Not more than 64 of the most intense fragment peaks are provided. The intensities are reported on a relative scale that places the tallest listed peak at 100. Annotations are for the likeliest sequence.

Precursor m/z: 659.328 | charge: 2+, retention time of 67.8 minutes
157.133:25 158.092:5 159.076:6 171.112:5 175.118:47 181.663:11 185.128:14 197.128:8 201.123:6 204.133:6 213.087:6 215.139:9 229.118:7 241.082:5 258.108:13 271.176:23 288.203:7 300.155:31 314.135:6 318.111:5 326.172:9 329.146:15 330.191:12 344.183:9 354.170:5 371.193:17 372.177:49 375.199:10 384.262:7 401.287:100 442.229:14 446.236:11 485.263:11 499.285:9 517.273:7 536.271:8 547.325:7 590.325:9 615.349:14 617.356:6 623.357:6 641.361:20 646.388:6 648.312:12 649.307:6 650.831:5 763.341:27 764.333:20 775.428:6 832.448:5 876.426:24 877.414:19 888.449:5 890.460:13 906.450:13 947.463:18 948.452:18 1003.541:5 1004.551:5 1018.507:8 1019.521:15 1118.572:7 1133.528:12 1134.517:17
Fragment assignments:
204.133 → y2 +GK
375.199 → y4 +GN
446.236 → y5 +A
517.273 → y6 +A
648.312 → y7 +M
763.341 → y8 +D
876.426 → y9 +I
947.463 → y10 +A
1018.507 → y11 +A
1133.528 → y12 +D
185.128 → b2 +AL
300.155 → b3 +D
371.193 → b4 +A
442.229 → b5 +A
157.133 → a2
258.108 → int DAA
318.111 → int DMA
Potential peptides: {"ALDAAIDMAAGNGK": "very strong"}
PTMs: none | Intensity explained: 29% | Backbone bonds with an ion: 10 of 13 | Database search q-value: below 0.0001 | Residues whose order the peaks leave open: A1-L2, G11-N12, G13-K14
Probable second peptide in the scan: TPDIDEVGITTR (2+), giving y1 175.118, b3 314.135, y5 547.325, y6 646.388, y7 775.428, y8 890.460, y9 1003.541, y10 1118.572

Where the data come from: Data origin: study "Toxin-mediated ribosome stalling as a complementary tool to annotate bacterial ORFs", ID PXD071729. The sample analysed here came from Mycobacterium tuberculosis H37Rv. The peptides come from proteins digested with trypsin. MS/MS acquired on Orbitrap Eclipse.